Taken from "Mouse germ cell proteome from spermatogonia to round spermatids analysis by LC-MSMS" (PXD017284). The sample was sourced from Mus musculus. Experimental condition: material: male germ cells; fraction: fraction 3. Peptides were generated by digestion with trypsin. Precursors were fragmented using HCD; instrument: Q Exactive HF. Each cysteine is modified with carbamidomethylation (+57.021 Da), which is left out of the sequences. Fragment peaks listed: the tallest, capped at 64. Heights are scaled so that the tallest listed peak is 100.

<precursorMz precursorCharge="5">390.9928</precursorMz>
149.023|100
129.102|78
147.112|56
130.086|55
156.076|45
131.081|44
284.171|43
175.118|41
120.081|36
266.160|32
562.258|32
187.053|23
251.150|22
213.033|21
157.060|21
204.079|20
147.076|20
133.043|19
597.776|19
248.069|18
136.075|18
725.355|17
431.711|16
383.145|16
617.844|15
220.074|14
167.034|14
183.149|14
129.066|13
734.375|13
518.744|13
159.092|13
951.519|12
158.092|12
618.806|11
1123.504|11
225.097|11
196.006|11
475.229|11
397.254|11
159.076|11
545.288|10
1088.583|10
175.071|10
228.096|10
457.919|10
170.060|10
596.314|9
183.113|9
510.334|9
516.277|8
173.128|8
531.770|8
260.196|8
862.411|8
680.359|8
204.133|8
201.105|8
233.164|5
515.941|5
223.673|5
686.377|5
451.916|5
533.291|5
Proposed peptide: SCASSSHENRPLDLLHK
Estimated probability: 99%
Lower-ranked matches: n/a
Modified residues: only the fixed ones
Elemental formula: C80H131N27O28S
Theoretical neutral mass: 1949.9378 Da
Precursor mass error: -5.2 ppm
Intensity explained: 31%
Bond coverage: 8 of 16
Protein: E3 ubiquitin-protein ligase HUWE1 (Huwe1, Q7TMY8)
Taxon: Mus musculus
Peak identities: 129.102: y1-H2O, 130.086: y1-NH3, 133.043: imm C(cam), 147.112: y1, 220.074: a2, 248.069: b2, 266.160: y2-H2O, 284.171: y2, 397.254: y3, 457.919: y11+++, 510.334: y4, 515.941: y13+++, 516.277: y13+++ isotope, 617.844: y10++, 686.377: y11++